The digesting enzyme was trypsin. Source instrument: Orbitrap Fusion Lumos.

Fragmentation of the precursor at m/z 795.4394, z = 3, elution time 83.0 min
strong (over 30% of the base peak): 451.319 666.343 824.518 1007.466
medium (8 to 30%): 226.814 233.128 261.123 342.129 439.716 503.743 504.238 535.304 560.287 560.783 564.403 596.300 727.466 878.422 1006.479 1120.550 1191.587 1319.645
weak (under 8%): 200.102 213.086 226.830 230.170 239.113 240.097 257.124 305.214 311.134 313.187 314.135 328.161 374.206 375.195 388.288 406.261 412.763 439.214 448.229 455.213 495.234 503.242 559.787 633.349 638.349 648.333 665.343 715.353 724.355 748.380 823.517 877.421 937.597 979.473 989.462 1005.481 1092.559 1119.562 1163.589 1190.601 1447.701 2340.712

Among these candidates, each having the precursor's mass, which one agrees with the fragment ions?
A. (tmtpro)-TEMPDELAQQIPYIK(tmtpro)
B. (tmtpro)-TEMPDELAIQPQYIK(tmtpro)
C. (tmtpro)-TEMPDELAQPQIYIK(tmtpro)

A ((tmtpro)-TEMPDELAQQIPYIK(tmtpro)). b and y ions matched: 15 for A, 10 for B and 11 for C.

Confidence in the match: very high, 99%
Labelled peaks: y1 (451.319), y2 (564.403), y3 (727.466), y4 (824.518), y4++ (412.763), y5 (937.597), b1 (406.261), b2 (535.304), b3 (666.343), b5 (878.422), b6 (1007.466), b7 (1120.550), b8 (1191.587), b9 (1319.645), b10 (1447.701), b3-H2O (648.333), b6-H2O (989.462), a3 (638.349), a6 (979.473), a7 (1092.559), a8 (1163.589), int AQ (200.102), int PD (213.086), int PY-CO (233.128), int QQ (257.124), int PY (261.123), int LAQ (313.187), int AQQ (328.161), int PDE (342.129), int IPY (374.206), int PDEL (455.213), tag ion (305.214)